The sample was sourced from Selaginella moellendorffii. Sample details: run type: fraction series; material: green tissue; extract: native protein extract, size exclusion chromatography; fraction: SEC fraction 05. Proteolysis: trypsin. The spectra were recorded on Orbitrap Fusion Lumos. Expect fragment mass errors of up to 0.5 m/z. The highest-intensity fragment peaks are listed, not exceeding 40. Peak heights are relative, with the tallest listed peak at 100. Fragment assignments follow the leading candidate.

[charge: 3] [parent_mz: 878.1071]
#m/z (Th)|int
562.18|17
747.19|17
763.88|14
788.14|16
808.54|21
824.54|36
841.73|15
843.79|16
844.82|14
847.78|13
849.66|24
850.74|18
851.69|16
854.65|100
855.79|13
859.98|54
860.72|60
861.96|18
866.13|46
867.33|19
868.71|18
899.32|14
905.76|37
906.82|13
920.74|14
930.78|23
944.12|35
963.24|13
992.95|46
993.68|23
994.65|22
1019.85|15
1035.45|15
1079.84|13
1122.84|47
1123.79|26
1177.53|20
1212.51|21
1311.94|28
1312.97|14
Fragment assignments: y10 at 1122.84 | y14++ at 763.88 | y19++ at 1079.84 | b8 at 1035.45 | y10 isotope at 1123.79
Likeliest peptide: LFTIEQW(+3.99)LATDTSPYELSATVDK - 35%
Measured neutral mass: 2631.299 Da